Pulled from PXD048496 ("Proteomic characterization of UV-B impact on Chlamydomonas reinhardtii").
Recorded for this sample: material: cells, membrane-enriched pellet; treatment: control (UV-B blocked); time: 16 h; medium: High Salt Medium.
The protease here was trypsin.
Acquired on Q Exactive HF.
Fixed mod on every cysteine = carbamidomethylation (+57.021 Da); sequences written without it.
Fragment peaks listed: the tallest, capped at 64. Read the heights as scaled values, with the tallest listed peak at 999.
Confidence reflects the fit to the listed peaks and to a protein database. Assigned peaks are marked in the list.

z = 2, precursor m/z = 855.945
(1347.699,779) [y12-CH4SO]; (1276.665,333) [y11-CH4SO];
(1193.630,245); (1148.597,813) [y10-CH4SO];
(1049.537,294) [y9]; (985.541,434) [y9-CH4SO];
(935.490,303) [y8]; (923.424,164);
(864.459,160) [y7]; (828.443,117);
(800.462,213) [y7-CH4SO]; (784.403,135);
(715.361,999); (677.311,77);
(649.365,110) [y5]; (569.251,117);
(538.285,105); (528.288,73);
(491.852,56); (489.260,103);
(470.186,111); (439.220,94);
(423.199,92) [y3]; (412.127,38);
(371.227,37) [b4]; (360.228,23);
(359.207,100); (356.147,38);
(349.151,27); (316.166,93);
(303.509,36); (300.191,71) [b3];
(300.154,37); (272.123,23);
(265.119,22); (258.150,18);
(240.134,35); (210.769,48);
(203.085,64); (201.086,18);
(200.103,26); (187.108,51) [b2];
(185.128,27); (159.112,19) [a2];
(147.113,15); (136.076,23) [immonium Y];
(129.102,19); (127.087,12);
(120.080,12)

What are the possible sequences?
{"SVIAQYNASQLITM[Oxidation]R": "99%"}

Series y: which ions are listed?
y3, y5, y7, y8 and y9.

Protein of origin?
Prohibitin (CHLRE_02g088000v5, A8I8V6), residues 139 to 153.